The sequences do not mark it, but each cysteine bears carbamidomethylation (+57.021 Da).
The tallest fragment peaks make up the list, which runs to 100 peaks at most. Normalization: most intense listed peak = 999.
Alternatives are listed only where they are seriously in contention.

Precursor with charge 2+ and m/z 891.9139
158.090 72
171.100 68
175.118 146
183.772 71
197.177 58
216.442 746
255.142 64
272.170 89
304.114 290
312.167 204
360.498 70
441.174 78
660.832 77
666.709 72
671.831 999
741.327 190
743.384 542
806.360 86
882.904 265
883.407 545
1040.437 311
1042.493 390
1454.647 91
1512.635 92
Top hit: GPNGDSGRP[+15.9949]GEP[+15.9949]GLMGPR
ID confidence: less likely, 35%
Neutral mass: 1781.813 Da
Peak assignments: [(158.090, "y1-NH3"), (175.118, "y1"), (255.142, "y2-NH3"), (272.170, "y2"), (312.167, "y3-NH3"), (441.174, "b5"), (671.831, "y13(2+)"), (741.327, "b8"), (743.384, "y7"), (806.360, "y16-NH3(2+)"), (882.904, "precursor-H2O(2+)"), (883.407, "precursor-NH3(2+)"), (1040.437, "b11"), (1042.493, "y10"), (1454.647, "b15")]

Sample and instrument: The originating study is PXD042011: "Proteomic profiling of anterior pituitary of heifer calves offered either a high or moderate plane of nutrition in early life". Source species: Bos taurus. Protease for the digest: trypsin. Recorded with HCD fragmentation (instrument: Q Exactive HF).